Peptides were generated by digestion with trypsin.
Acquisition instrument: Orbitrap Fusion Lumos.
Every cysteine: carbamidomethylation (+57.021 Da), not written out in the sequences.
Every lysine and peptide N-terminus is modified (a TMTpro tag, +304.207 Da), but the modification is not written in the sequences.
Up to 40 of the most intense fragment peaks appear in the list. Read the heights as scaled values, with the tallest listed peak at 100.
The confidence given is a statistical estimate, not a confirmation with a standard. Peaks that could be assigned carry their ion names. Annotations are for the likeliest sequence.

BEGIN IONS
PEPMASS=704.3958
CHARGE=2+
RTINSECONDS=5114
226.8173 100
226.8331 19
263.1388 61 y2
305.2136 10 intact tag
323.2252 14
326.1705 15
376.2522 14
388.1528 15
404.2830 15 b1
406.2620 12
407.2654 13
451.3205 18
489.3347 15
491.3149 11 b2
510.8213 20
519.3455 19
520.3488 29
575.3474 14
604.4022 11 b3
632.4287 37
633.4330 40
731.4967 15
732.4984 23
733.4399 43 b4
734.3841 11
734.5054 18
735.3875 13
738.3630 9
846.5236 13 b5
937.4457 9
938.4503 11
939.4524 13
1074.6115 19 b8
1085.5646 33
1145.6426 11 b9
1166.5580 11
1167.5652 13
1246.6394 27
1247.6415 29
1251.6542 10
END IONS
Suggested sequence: VSLELGGNAPF
Assignment confidence: confident
Monoisotopic mass: 1406.7730 Da; Explained intensity: 23%; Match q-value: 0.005; Order not shown by the fragments: G6-N8, P10-F11